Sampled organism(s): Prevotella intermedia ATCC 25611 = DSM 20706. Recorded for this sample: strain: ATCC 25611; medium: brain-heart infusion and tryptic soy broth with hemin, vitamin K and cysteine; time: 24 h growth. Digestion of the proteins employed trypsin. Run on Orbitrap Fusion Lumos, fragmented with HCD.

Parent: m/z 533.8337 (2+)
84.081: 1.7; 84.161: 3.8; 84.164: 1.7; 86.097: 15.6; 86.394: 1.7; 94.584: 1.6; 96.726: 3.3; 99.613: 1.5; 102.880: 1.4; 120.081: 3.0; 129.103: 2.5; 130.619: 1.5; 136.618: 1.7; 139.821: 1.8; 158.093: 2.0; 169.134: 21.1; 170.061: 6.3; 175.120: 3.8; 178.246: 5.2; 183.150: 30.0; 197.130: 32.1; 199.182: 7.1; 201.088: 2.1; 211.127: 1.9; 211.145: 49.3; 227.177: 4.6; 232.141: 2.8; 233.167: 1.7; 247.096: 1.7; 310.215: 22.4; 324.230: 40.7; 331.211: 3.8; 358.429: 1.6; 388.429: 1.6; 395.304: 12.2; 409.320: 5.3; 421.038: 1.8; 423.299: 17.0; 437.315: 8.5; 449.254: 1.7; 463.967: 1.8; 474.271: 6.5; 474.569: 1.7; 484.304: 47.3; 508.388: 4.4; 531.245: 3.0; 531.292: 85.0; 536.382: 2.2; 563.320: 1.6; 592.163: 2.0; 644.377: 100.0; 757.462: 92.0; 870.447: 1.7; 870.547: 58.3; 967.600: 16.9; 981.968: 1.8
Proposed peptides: {"VPLLIGE[Methyl]VGR": "good, 90%"}
PTMs: methylation on E7 | Calculated mass: 1065.6546 Da | Mass error: -1.7 ppm | Bond coverage: 9 of 9 | Precursor neutral mass: 1065.653 Da | Order not fixed by the main ion series: none
Peak identities:
- 86.097: immonium L/I
- 158.093: y1-NH3
- 169.134: a2
- 175.120: y1
- 183.150: internal PL-CO
- 197.130: b2
- 199.182: internal LL-CO
- 201.088: internal GE[Methyl]
- 211.145: internal PL
- 227.177: internal LL
- 232.141: y2
- 310.215: b3
- 324.230: internal PLL
- 331.211: y3
- 395.304: a4
- 423.299: b4
- 437.315: internal PLLI
- 474.271: y4
- 484.304: y9++
- 508.388: a5
- 531.292: y5
- 536.382: b5
- 644.377: y6
- 757.462: y7
- 870.547: y8
- 967.600: y9